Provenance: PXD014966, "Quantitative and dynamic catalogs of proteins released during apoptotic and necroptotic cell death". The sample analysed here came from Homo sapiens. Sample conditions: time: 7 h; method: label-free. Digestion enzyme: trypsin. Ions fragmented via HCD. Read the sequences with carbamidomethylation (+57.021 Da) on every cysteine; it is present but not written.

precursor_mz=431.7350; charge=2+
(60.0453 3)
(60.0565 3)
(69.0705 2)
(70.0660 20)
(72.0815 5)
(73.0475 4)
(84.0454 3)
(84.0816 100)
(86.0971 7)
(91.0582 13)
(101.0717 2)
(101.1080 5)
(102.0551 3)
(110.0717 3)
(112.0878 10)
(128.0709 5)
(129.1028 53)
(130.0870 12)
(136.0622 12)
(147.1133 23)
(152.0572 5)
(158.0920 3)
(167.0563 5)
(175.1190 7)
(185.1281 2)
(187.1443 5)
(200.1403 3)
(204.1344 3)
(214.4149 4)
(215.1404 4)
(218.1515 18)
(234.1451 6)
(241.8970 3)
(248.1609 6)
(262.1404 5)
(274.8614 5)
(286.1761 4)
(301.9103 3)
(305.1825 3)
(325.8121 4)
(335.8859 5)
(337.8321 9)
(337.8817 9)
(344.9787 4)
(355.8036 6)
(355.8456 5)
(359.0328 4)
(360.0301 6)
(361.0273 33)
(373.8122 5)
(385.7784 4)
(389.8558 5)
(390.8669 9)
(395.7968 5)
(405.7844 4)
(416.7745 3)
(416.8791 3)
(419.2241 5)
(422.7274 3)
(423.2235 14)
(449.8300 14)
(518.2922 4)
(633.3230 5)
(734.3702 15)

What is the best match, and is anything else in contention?
KTDVNASK
Estimated probability: 0.99
Also possible: none in contention

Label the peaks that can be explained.
84.0816 Imm-K-17 | 129.1028 y1-18 | 147.1133 y1 | 734.3702 y7 | 423.2235 precursor-17(2+) | 130.0870 y1-17 | 234.1451 y2 | 419.2241 y4 | 101.1080 a1 | 72.0815 Imm-V | 633.3230 y6 | 518.2922 y5 | 60.0453 Imm-S | 305.1825 y3 | 422.7274 precursor-18(2+)

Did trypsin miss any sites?
Cleavage did not occur after K1; the total is 1.

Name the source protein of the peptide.
MAP7 domain-containing protein 3 (MAP7D3, Q8IWC1), residues 724 to 731.

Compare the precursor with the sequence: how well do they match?
Calculation gives m/z 431.7351, hence an error of -0.2 ppm.